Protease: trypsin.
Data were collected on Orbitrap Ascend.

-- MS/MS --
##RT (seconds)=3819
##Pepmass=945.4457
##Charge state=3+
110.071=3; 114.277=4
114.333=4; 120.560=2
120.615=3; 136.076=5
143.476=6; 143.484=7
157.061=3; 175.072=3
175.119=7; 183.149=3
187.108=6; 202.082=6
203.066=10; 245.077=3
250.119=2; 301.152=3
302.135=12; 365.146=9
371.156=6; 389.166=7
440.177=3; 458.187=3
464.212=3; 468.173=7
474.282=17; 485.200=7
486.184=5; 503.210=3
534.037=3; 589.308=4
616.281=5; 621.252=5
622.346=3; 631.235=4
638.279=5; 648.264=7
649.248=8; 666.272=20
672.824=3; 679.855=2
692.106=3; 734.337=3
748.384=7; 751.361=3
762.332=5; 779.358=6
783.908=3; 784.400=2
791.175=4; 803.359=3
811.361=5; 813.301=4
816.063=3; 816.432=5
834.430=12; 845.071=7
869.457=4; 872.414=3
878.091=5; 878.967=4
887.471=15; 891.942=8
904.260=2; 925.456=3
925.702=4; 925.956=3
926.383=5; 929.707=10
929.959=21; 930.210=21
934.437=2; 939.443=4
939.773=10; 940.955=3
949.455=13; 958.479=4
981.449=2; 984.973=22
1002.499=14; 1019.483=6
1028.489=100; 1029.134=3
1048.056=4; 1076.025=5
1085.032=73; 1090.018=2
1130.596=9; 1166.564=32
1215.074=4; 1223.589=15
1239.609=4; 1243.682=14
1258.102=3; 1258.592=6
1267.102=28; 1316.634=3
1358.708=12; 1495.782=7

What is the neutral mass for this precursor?
2833.315 Da; that is (m/z − 1.00728) times 3.

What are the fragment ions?
* 110.071 = Imm-H
* 136.076 = Imm-Y
* 175.072 = a2
* 175.119 = y1
* 187.108 = int(VS)
* 202.082 = int(SN)
* 203.066 = b2
* 301.152 = int(VSN)
* 302.135 = b3
* 365.146 = int(SNY)
* 371.156 = b4-18
* 389.166 = b4
* 464.212 = int(VSNY)
* 474.282 = y3
* 485.200 = b5-18
* 486.184 = b5-17
* 503.210 = b5
* 589.308 = y4
* 622.346 = y10^2
* 638.279 = a6
* 648.264 = b6-18
* 649.248 = b6-17
* 666.272 = b6
* 679.855 = y11^2
* 748.384 = y12^2
* 751.361 = a7
* 762.332 = b7-17
* 779.358 = b7
* 783.908 = y13^2
* 816.432 = y6
* 834.430 = y14^2
* 845.071 = y22^3
* 869.457 = y7-18
* 878.091 = y23^3
* 887.471 = y7
* 891.942 = y15^2
* 939.443 = precursor-18^3
* 939.773 = precursor-17^3
* 949.455 = y16^2
* 984.973 = y17^2
* 1002.499 = y8
* 1019.483 = y18-18^2
* 1028.489 = y18^2
* 1076.025 = y19-18^2
* 1085.032 = y19^2
* 1130.596 = y9
* 1166.564 = y20^2
* 1215.074 = y21-17^2
* 1223.589 = y21^2
* 1243.682 = y10
* 1258.102 = y22-18^2
* 1258.592 = y22-17^2
* 1267.102 = y22^2
* 1316.634 = y23^2
* 1358.708 = y11

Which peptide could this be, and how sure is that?
SDVSNYISADDTAHDLKDANIDWLR
Estimated confidence: 99%